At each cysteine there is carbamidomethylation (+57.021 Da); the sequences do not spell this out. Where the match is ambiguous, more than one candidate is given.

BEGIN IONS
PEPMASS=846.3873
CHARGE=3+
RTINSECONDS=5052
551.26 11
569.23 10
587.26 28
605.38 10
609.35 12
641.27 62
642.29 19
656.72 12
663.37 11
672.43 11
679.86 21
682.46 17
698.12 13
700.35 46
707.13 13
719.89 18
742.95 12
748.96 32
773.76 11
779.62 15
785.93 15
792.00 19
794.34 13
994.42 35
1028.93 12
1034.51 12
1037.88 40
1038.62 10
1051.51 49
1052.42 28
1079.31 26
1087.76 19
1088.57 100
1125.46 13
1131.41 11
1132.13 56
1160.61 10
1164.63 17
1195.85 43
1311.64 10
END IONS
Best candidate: SITGAYDKVASAFTSDEDKSTSQE, 90%
Modified residues: none
Chemical formula: C106H165N27O45
Bond coverage: 9 of 23
Species: Schizosaccharomyces pombe
Order taken from the database: S1-A12, D16-E17, D18-K19, T21-S22
Peak annotations: 551.26 (y5), 656.72 (b13++), 707.13 (b14++), 794.34 (y7), 994.42 (b19++), 1037.88 (b20++), 1038.62 (y9), 1125.46 (y10), 1131.41 (b22++), 1164.63 (b12), 1195.85 (b23++), 1311.64 (b13)

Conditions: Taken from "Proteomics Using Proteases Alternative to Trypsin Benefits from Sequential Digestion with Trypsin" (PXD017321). The origin of the sample is Schizosaccharomyces pombe OY26. Sample details: strain: oy26; material: whole cell lysate; extract: in-gel digest with GluC. Digested with Glu-C. Instrument used: LTQ Orbitrap Elite. Fragmentation used: CID. Fragments were measured at unit resolution, so match them within 0.5 m/z.